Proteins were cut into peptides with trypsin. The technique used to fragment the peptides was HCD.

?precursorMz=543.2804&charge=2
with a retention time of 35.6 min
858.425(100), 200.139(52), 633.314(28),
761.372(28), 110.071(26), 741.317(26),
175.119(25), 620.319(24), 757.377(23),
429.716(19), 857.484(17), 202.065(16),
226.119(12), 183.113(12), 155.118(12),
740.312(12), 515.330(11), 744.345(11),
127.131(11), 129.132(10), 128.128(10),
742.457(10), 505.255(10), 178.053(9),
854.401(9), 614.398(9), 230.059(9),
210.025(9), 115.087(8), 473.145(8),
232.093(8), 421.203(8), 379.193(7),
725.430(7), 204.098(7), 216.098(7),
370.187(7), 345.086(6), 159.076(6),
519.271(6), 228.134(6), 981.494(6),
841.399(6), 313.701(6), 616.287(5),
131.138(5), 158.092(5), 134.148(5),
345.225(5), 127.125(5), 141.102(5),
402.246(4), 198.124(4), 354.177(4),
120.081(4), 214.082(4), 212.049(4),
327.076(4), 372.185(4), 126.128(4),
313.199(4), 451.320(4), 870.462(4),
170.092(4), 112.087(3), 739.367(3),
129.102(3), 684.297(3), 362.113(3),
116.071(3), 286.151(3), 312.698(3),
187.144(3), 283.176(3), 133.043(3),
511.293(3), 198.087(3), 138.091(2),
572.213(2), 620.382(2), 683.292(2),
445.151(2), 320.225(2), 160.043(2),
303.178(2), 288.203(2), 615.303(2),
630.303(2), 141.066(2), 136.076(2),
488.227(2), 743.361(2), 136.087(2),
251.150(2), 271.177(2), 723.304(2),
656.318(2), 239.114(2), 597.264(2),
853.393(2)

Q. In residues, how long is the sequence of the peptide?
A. It contains 10 residues.

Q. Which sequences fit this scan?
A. GGTLHTC(+57.02)ALR
Est. probability: 0.99
Could also be: nothing close

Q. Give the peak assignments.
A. imm(H) = 110.071, y1 = 175.119, y5 = 620.319, y6 = 757.377, y6 2+ = 379.193, b3 = 216.098, y6-H2O 2+ = 370.187, y4 = 519.271, y1-NH3 = 158.092, y7 = 870.462, imm(R-NH3) = 112.087, y6-H2O = 739.367, imm(C(cam)) = 133.043, b3-H2O = 198.087, y2 = 288.203, y2-NH3 = 271.177

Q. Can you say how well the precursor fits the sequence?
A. Theory gives m/z 543.2797; the error is then +1.4 ppm.

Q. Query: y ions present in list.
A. y1, y2, y4, y5, y6 and y7.

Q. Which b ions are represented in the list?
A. b3.